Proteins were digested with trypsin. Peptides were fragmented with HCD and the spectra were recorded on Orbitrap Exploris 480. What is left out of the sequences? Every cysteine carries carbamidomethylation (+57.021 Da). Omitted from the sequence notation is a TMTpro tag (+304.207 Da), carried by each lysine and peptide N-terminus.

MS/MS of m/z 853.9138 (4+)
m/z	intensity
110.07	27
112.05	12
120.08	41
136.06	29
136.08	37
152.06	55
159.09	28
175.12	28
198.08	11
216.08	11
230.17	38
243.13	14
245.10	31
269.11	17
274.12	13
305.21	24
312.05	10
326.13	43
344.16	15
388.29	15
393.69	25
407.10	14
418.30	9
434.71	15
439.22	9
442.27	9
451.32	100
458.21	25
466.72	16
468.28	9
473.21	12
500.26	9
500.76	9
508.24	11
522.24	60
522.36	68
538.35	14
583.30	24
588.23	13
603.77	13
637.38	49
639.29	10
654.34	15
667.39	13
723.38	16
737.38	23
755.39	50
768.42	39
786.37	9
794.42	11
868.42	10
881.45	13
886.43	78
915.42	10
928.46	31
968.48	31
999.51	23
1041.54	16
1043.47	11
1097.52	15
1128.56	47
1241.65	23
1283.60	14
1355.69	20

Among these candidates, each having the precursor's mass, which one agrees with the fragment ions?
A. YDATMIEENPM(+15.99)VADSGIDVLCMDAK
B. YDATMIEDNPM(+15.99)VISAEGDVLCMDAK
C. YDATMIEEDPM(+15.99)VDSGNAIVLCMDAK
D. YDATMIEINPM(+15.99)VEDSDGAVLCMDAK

It's D: YDATMIEINPM(+15.99)VEDSDGAVLCMDAK. The counts of b and y ions that match are 13 for A, 13 for B, 13 for C and 15 for D.

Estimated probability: 0.99
Marked peaks: imm Y = 136.08, int IE = 243.13, int PM(+15.99) = 245.10, int LC = 274.12, cleaved tag = 305.21, int PM(+15.99)V = 344.16, int CMD = 407.10, y1 = 451.32, int NPM(+15.99)V = 458.21, b1 = 468.28, int PM(+15.99)VE = 473.21, y2 = 522.36, b2 = 583.30, int PM(+15.99)VED = 588.23, y3 = 637.38, b3 = 654.34, b4-H2O = 737.38, b4 = 755.39, y4 = 768.42, b5-H2O = 868.42, b5 = 886.43, y5 = 928.46, b6 = 999.51, y6 = 1041.54, b7 = 1128.56, b8 = 1241.65, b9 = 1355.69